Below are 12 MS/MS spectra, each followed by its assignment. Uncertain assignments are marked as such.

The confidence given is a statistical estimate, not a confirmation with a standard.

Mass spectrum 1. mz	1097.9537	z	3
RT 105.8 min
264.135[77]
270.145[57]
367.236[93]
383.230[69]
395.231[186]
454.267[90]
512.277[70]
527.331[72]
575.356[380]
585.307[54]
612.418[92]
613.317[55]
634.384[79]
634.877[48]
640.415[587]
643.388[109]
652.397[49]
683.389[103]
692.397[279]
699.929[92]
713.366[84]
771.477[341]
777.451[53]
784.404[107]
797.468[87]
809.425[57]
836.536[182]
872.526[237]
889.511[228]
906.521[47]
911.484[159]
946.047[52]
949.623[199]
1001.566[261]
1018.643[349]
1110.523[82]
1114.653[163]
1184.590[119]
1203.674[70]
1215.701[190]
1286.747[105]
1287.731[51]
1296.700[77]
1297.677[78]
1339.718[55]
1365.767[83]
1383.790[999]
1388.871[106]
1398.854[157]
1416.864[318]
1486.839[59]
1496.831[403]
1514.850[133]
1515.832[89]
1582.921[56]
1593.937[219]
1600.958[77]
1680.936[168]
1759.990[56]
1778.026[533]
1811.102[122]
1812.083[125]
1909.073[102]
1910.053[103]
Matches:
  RLGSLLPVLS(ph)PTSLPSPLPATLETPVPAFLK (98%)
Bonds covered: 15 of 30
Protein's organism: Homo sapiens
Order not shown by the fragments: R1-L5, P7-V8, S10-S13, P15-S16, P17-L18, P25-V26, P27-K31
Annotated peaks: 270.145 = int. PAT; 383.230 = int. LPAT; 395.231 = int. LPSP; 512.277 = int. PATLE; 527.331 = b5; 575.356 = y5; 612.418 = a6; 613.317 = int. PATLET; 640.415 = b6; 652.397 = b13-H3PO4²⁺; 683.389 = y13-H2O²⁺; 692.397 = y13²⁺; 771.477 = y7; 797.468 = y15²⁺; 836.536 = b8; 872.526 = y8; 889.511 = y17²⁺; 946.047 = y18²⁺; 949.623 = b9; 1001.566 = y9; 1018.643 = b10-H3PO4; 1114.653 = y10; 1215.701 = y11; 1286.747 = y12; 1296.700 = b12-H2O; 1383.790 = y13; 1416.864 = b14-H3PO4; 1486.839 = a14; 1496.831 = b14-H2O; 1514.850 = b14; 1593.937 = y15; 1600.958 = b16-H3PO4; 1759.990 = y17-H2O; 1778.026 = y17; 1909.073 = b18

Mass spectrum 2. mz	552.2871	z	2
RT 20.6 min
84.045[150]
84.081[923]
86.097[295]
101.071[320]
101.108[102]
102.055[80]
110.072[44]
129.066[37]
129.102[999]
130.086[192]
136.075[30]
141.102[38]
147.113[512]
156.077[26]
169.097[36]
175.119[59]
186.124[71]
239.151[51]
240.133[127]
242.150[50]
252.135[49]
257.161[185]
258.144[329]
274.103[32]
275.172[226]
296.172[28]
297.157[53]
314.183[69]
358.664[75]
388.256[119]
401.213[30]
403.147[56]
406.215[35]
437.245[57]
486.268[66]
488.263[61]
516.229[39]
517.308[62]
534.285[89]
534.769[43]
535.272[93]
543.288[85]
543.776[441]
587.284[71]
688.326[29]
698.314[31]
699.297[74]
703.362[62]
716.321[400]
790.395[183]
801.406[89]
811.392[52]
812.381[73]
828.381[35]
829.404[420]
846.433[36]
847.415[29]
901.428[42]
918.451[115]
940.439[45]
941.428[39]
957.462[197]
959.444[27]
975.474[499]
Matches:
  KGQSE(cam)EIQK (85%)
Bonds covered: 8 of 8
Protein's organism: Homo sapiens
Order not shown by the fragments: none
Annotated peaks: 84.045 = Imm-E-H2O; 84.081 = Imm-K-NH3; 86.097 = Imm-L/I; 101.071 = Imm-Q; 101.108 = a1; 102.055 = Imm-E; 129.102 = y1-H2O; 130.086 = y1-NH3; 147.113 = y1; 169.097 = b2-NH3; 186.124 = b2; 242.150 = int. IQ; 257.161 = y2-H2O; 258.144 = y2-NH3; 274.103 = int. SE(cam); 275.172 = y2; 296.172 = b3-H2O; 297.157 = b3-NH3; 314.183 = b3; 358.664 = b6²⁺; 388.256 = y3; 401.213 = b4; 403.147 = int. SE(cam)E; 516.229 = int. SE(cam)EI; 543.288 = parent-H2O²⁺; 543.776 = parent-NH3²⁺; 587.284 = b5; 688.326 = a6; 698.314 = b6-H2O; 699.297 = b6-NH3; 703.362 = y5; 716.321 = b6; 790.395 = y6; 801.406 = a7; 811.392 = b7-H2O; 812.381 = b7-NH3; 829.404 = b7; 901.428 = y7-NH3; 918.451 = y7; 940.439 = b8-NH3; 957.462 = b8; 975.474 = y8

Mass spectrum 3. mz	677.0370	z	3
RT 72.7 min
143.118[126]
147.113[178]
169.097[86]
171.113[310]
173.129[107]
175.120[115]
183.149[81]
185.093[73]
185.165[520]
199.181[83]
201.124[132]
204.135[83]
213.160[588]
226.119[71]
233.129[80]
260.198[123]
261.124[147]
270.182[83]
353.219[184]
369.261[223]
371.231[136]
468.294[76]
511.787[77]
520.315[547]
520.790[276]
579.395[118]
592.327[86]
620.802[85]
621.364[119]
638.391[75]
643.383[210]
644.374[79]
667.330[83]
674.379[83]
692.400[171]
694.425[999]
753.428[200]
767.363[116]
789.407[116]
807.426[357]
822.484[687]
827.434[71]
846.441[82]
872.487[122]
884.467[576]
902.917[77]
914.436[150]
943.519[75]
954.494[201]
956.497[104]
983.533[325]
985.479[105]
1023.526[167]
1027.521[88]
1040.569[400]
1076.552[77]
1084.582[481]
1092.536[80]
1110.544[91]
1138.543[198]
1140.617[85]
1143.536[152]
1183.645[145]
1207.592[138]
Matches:
  VIRPLDQPSS(-h2o)FDATPYIK (80%)
  VIRPLDQPS(-h2o)SFDATPYIK (10%)
Same sequence; the site is what is uncertain.
Protein's organism: Homo sapiens
Annotated peaks for the leading candidate: 147.113 = y1; 185.093 = int. PS; 185.165 = a2; 213.160 = b2; 226.119 = int. QP; 233.129 = int. PY-CO; 260.198 = y2; 261.124 = int. PY; 369.261 = b3; 520.315 = y4; 579.395 = b5; 621.364 = y5; 692.400 = y6; 694.425 = b6; 789.407 = y7-H2O; 807.426 = y7; 822.484 = b7; 954.494 = y8; 956.497 = y17-H2O²⁺; 1023.526 = y9; 1092.536 = y10-H2O; 1110.544 = y10; 1207.592 = y11

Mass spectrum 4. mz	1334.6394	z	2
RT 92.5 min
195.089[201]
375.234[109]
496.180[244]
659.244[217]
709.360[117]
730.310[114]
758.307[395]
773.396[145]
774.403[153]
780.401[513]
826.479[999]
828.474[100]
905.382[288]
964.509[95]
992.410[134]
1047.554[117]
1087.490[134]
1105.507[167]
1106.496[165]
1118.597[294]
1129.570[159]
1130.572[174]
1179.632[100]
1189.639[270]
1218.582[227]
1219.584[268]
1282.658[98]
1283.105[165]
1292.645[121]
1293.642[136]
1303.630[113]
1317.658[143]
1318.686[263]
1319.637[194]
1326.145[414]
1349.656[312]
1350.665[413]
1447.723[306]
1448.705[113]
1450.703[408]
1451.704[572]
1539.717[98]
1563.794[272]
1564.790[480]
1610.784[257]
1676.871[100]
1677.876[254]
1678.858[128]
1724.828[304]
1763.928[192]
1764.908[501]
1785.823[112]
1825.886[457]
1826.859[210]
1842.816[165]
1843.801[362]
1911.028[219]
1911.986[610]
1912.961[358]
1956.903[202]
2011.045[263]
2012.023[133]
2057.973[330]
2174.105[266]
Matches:
  HGGEDYVFSLLTGYC(pam)EPPTGVSLR (75%)
Annotated peaks: 195.089 = b2; 375.234 = y3; 496.180 = b5; 659.244 = b6; 758.307 = b7; 773.396 = y14-H2O²⁺; 826.479 = y8; 905.382 = b8; 992.410 = b9; 1087.490 = b10-H2O; 1105.507 = b10; 1129.570 = y10; 1130.572 = y10 isotope; 1218.582 = b11; 1219.584 = b11 isotope; 1292.645 = y11; 1293.642 = y11 isotope; 1319.637 = b12; 1326.145 = parent-NH3²⁺; 1349.656 = y12; 1350.665 = y12 isotope; 1450.703 = y13; 1451.704 = y13 isotope; 1539.717 = b14; 1563.794 = y14; 1564.790 = y14 isotope; 1676.871 = y15; 1763.928 = y16; 1842.816 = b16

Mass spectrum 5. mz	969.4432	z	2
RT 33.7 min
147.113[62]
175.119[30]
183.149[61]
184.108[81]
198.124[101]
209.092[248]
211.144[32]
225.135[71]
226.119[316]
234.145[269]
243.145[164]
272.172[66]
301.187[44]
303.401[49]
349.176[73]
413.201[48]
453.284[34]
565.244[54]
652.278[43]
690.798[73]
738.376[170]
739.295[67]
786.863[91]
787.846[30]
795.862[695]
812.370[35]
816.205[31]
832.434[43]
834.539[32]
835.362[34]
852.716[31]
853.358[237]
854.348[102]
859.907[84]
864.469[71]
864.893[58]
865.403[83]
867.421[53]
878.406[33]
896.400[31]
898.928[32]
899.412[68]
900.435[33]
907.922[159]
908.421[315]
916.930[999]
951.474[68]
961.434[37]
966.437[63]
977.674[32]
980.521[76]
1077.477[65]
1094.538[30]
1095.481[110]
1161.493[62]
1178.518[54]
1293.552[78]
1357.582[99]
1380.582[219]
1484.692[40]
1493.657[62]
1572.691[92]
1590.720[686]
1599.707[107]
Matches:
  NKPLSDM(cam)ELNSSSEDSK (55%)
  NKPLSD(cam)MELNSSSEDSK (20%)
Same sequence; the site is what is uncertain.
Annotated peaks for the leading candidate: 147.113 = y1; 225.135 = b2-H2O; 226.119 = b2-NH3; 234.145 = y2; 243.145 = b2; 349.176 = y3; 413.201 = int. PLSD; 453.284 = b4; 565.244 = y5; 652.278 = y6; 853.358 = y8; 896.400 = b16²⁺; 966.437 = y9; 1077.477 = y10-H2O; 1095.481 = y10; 1380.582 = y12-H2O; 1572.691 = b14-NH3

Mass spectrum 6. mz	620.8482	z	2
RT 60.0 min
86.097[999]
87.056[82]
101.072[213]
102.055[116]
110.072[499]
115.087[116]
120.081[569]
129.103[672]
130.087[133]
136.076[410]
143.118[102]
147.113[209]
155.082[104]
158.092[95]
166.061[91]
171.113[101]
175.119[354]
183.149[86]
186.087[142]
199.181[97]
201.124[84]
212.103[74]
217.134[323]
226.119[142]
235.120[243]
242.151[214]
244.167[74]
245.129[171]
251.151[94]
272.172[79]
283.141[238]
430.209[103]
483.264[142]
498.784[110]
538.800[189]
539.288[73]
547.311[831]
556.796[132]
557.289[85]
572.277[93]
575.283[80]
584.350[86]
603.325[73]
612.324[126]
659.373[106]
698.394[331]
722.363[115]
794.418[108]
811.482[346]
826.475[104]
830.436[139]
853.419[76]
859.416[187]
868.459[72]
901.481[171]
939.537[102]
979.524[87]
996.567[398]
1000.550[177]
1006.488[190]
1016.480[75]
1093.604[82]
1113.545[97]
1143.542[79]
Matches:
  FPGQLNAD(-h2o)LRK (85%)
Bonds covered: 7 of 10
Order not shown by the fragments: A7-R10
Annotated peaks: 86.097 = Imm-L/I; 87.056 = Imm-N; 101.072 = Imm-Q; 120.081 = Imm-F; 129.103 = y1-H2O; 130.087 = y1-NH3; 147.113 = y1; 155.082 = int. PG; 158.092 = int. GQ-CO; 186.087 = int. GQ; 217.134 = a2; 242.151 = int. QL; 245.129 = b2; 283.141 = int. PGQ; 430.209 = b4; 498.784 = y9²⁺; 538.800 = y10-NH3²⁺; 547.311 = y10²⁺; 584.350 = y5; 698.394 = y6; 811.482 = y7; 939.537 = y8; 979.524 = y9-NH3; 996.567 = y9; 1093.604 = y10

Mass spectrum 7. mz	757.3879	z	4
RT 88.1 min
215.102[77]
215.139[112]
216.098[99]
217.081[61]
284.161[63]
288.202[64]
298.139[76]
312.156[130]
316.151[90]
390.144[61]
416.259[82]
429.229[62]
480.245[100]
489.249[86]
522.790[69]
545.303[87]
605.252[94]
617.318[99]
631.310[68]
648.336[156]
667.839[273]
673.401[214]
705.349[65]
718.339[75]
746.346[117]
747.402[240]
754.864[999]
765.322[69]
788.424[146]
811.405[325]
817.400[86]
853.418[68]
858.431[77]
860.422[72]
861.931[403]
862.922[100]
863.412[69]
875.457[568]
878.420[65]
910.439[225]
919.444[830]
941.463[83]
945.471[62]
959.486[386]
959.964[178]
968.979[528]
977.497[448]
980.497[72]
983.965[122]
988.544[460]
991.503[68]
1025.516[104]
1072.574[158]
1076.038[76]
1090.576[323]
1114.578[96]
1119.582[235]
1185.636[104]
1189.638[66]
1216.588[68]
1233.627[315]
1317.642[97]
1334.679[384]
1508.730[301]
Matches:
  VKEYQVETIVDTLC(pam)TNMLSDKEQLR (90%)
Bonds covered: 19 of 24
Protein's organism: Homo sapiens
Order not shown by the fragments: V1-Q5, L24-R25
Annotated peaks: 215.102 = int. VD; 215.139 = int. TI; 216.098 = int. TN; 217.081 = int. DT; 288.202 = y2; 298.139 = int. VDT-H2O; 316.151 = int. VDT; 390.144 = int. C(pam)TN; 416.259 = y3; 429.229 = y7-H2O²⁺; 480.245 = b8-H2O²⁺; 489.249 = b8²⁺; 545.303 = y4; 617.318 = y10²⁺; 631.310 = b5-NH3; 648.336 = b5; 667.839 = y11²⁺; 673.401 = y5; 746.346 = y12-NH3²⁺; 747.402 = b6; 754.864 = y12²⁺; 788.424 = y6; 811.405 = y13²⁺; 853.418 = y14-NH3²⁺; 858.431 = b7-H2O; 861.931 = y14²⁺; 875.457 = y7; 910.439 = y15-H2O²⁺; 919.444 = y15²⁺; 945.471 = b16-H2O²⁺; 959.486 = b8-H2O; 959.964 = y16-H2O²⁺; 968.979 = y16²⁺; 977.497 = b8; 988.544 = y8; 1025.516 = y17²⁺; 1072.574 = b9-H2O; 1076.038 = y18²⁺; 1090.576 = b9; 1119.582 = y9; 1189.638 = b10; 1216.588 = y10-NH3; 1233.627 = y10; 1317.642 = y11-NH3; 1334.679 = y11; 1508.730 = y12

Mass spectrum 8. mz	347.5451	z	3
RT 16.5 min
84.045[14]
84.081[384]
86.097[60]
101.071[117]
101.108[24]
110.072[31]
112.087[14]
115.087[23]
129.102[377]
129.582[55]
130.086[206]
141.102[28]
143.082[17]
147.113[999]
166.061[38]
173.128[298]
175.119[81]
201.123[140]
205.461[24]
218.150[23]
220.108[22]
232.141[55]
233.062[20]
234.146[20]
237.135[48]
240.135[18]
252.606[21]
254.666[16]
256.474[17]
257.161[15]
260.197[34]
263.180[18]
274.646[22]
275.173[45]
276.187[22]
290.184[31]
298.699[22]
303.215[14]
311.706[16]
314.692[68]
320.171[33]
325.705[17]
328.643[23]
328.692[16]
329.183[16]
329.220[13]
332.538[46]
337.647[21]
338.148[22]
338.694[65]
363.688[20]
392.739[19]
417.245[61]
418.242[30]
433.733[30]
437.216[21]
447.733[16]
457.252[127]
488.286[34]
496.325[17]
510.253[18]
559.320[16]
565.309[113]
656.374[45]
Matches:
  (cam)-AKKPAAAAGAK (55%)
  AK(cam)KPAAAAGAK (20%)
Same sequence; the site is what is uncertain.
Annotated peaks for the leading candidate: 84.081 = Imm-K-NH3; 101.071 = a1; 101.108 = Imm-K; 115.087 = int. AA-CO; 129.102 = y1-H2O; 130.086 = y1-NH3; 143.082 = int. AA; 147.113 = y1; 201.123 = y2-NH3; 218.150 = y2; 240.135 = b2-NH3; 257.161 = b2; 275.173 = y3; 328.692 = y8²⁺; 329.183 = y4-NH3; 392.739 = y9²⁺; 417.245 = y5; 488.286 = y6; 559.320 = y7; 656.374 = y8

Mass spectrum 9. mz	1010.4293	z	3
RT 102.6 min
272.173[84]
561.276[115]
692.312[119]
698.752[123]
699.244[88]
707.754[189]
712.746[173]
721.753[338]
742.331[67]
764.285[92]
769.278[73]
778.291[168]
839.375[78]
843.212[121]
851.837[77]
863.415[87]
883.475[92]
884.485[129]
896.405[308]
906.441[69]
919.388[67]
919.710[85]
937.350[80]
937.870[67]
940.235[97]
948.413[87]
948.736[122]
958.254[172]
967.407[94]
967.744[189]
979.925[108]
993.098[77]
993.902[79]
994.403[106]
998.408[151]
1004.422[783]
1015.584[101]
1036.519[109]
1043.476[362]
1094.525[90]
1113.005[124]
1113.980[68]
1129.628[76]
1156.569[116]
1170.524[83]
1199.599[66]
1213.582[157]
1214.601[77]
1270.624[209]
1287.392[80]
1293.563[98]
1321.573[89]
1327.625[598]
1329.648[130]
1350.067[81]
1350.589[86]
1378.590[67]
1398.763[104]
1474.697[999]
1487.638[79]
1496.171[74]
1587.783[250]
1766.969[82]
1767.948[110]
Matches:
  EGSGGGGGMDDIFSHIFGGGLFGFMGNQSR and a calcium ion in place of two protons (+37.947 Da), position not fixed by the fragments (90%)
Protein's organism: Homo sapiens
Annotated peaks: 561.276 = y5; 692.312 = y6; 712.746 = b15-H2O²⁺; 721.753 = b15²⁺; 769.278 = b16-H2O²⁺; 778.291 = b16²⁺; 839.375 = y7; 843.212 = b10; 851.837 = b17²⁺; 896.405 = y8; 906.441 = y17²⁺; 937.350 = b20²⁺; 940.235 = b11-H2O; 948.413 = y28³⁺; 958.254 = b11; 967.407 = y29³⁺; 967.744 = y29³⁺ isotope; 993.902 = b21²⁺; 994.403 = b21²⁺ isotope; 1004.422 = parent-H2O³⁺; 1036.519 = y19²⁺; 1043.476 = y9; 1156.569 = y10; 1170.524 = y21²⁺; 1213.582 = y11; 1270.624 = y12; 1321.573 = y25²⁺; 1327.625 = y13; 1350.067 = y26²⁺; 1378.590 = y27²⁺; 1474.697 = y14; 1587.783 = y15

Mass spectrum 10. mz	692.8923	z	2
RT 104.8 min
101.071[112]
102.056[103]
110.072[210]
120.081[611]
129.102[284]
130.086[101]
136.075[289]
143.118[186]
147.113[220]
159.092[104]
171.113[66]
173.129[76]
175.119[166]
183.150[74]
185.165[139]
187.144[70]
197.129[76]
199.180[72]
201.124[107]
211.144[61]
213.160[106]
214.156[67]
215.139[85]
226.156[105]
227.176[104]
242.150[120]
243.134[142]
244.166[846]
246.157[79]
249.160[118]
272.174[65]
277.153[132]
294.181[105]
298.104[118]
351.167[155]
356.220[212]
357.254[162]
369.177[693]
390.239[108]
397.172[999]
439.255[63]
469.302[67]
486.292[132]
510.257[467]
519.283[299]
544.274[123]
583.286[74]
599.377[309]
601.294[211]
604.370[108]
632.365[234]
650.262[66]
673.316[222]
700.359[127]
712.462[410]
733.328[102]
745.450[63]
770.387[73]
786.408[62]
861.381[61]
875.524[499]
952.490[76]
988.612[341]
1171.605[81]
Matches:
  (pyro)-EDAVLYLLEIPK (75%)
Annotated peaks: 102.056 = Imm-E; 129.102 = y1-H2O; 130.086 = y1-NH3; 136.075 = Imm-Y; 143.118 = int. AV-CO; 147.113 = y1; 171.113 = int. AV; 183.150 = int. IP-CO; 185.165 = int. VL-CO; 199.180 = int. LL-CO; 211.144 = int. IP; 213.160 = int. VL; 215.139 = int. LE-CO; 226.156 = y2-H2O; 227.176 = int. LL; 243.134 = int. LE; 244.166 = y2; 249.160 = int. LY-CO; 277.153 = int. LY; 298.104 = b3; 356.220 = int. LLE; 357.254 = y3; 369.177 = a4; 390.239 = int. LYL; 397.172 = b4; 469.302 = int. LLEI; 486.292 = y4; 510.257 = b5; 519.283 = int. YLLE; 599.377 = y5; 673.316 = b6; 712.462 = y6; 786.408 = b7; 875.524 = y7; 988.612 = y8

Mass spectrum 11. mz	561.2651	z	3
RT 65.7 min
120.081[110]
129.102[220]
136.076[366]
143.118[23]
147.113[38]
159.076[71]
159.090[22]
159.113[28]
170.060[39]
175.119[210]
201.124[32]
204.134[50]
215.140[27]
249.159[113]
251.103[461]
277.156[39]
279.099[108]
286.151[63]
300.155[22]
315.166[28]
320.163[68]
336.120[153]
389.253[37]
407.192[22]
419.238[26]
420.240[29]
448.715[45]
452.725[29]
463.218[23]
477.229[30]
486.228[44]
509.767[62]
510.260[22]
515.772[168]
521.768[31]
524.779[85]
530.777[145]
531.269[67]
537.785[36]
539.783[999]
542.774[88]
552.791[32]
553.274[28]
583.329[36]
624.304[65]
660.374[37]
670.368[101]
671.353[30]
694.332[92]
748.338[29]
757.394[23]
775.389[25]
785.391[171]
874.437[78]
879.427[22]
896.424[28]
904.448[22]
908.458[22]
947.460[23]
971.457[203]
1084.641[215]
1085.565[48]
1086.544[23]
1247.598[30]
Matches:
  DYGVYLE(cam)DSGHTLR (90%)
Bonds covered: 10 of 13
Protein's organism: Homo sapiens
Order not shown by the fragments: D1-Y2, G10-H11, T12-L13
Annotated peaks: 136.076 = Imm-Y; 175.119 = y1; 251.103 = a2; 279.099 = b2; 320.163 = int. YGV; 336.120 = b3; 389.253 = y3; 463.218 = int. YLE(cam); 477.229 = y8-H2O²⁺; 486.228 = y8²⁺; 542.774 = y9²⁺; 583.329 = y5; 624.304 = y10²⁺; 670.368 = y6; 785.391 = y7; 971.457 = y8; 1247.598 = y10

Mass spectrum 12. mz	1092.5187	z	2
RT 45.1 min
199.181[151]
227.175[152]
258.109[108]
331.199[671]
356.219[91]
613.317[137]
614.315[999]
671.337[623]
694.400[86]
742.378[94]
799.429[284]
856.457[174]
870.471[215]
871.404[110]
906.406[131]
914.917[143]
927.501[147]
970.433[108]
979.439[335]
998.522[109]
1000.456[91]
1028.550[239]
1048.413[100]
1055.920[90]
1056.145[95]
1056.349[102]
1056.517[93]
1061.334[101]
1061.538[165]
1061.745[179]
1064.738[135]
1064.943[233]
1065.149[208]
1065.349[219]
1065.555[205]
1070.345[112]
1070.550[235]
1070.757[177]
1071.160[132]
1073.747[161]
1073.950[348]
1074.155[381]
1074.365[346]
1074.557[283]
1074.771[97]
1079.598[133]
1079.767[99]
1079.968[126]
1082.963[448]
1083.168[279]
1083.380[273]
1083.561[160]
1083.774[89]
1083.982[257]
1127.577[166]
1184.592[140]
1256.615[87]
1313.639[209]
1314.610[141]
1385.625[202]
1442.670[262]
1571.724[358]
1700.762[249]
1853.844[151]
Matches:
  ILEQEEEEE(cam)QAGKPGEPSK (45%)
  ILEQEEEEEQAGKPGE(cam)PSK (15%)
  ILEQEEEEEQAGK(cam)PGEPSK (5%)
Same sequence; the site is what is uncertain.
Annotated peaks for the leading candidate: 199.181 = a2; 227.175 = b2; 258.109 = int. EQ; 331.199 = y3; 356.219 = b3; 613.317 = b5; 614.315 = y6; 799.429 = y8; 870.471 = y9; 871.404 = b7; 906.406 = y16-NH3²⁺; 914.917 = y16²⁺; 970.433 = y17-H2O²⁺; 979.439 = y17²⁺; 998.522 = y10; 1000.456 = b8; 1184.592 = y11; 1313.639 = y12; 1385.625 = b11; 1442.670 = y13; 1571.724 = y14; 1700.762 = y15; 1853.844 = b16

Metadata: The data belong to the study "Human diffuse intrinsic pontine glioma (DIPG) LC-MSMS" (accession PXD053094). Origin (species): Homo sapiens. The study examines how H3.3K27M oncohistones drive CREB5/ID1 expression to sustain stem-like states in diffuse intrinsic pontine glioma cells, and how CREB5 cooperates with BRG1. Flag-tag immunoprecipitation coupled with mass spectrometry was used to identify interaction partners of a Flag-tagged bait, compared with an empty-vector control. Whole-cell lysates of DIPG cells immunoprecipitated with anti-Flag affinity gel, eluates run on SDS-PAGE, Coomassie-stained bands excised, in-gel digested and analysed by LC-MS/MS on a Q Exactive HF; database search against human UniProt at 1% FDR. Enzymatic digestion was performed using trypsin. Data were collected with HCD fragmentation on Q Exactive HF.